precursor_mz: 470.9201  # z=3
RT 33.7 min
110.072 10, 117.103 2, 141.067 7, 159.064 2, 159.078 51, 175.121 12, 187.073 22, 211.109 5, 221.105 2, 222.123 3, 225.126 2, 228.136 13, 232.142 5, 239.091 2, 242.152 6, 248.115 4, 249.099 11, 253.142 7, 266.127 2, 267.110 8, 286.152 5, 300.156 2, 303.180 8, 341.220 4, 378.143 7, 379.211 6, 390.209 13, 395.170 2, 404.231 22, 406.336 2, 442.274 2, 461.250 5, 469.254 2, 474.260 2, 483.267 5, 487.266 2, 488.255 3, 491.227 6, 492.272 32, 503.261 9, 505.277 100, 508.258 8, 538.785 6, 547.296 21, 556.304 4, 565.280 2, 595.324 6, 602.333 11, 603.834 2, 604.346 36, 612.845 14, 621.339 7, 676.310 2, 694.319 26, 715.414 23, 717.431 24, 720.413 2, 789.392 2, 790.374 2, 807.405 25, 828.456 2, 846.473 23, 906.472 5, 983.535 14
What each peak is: {"y1 +R": 175.121, "y2 +Q": 303.180, "y3 +T": 404.231, "y4 +T": 505.277, "y4²⁺": 253.142, "y5 +V": 604.346, "y6 +L": 717.431, "y7 +E": 846.473, "y8 +H": 983.535, "y8²⁺": 492.272, "y9²⁺ +Q": 556.304, "y10²⁺ +L": 612.845, "b2 +DA": 187.073, "b3 +L": 300.156, "b5 +QH": 565.280, "b6 +E": 694.319, "b7 +L": 807.405, "b8 +V": 906.472, "y2-NH3": 286.152, "y4-H2O": 487.266, "y4-NH3": 488.255, "y7-H2O": 828.456, "y8-H2O²⁺": 483.267, "y9-H2O²⁺": 547.296, "y10-H2O²⁺": 603.834, "b6-H2O": 676.310, "b7-H2O": 789.392, "b7-NH3": 790.374, "a2": 159.078, "internal-LQ": 242.152, "internal-HE-H2O": 249.099, "internal-QH": 266.127, "internal-HE": 267.110, "internal-LQH": 379.211, "internal-QHE": 395.170, "internal-LQHE": 508.258, "H immonium": 110.072}
Possible sequences:
#1 DALQHELVTTQR, firm
Modified residues: none; Matched intensity: 78%; Protein match: HAUS augmin-like complex subunit 8 (HAUS8, Q9BT25); Observed mass: 1409.738 Da

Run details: The specimen is from Homo sapiens. Tandem mass spectra were obtained by HCD.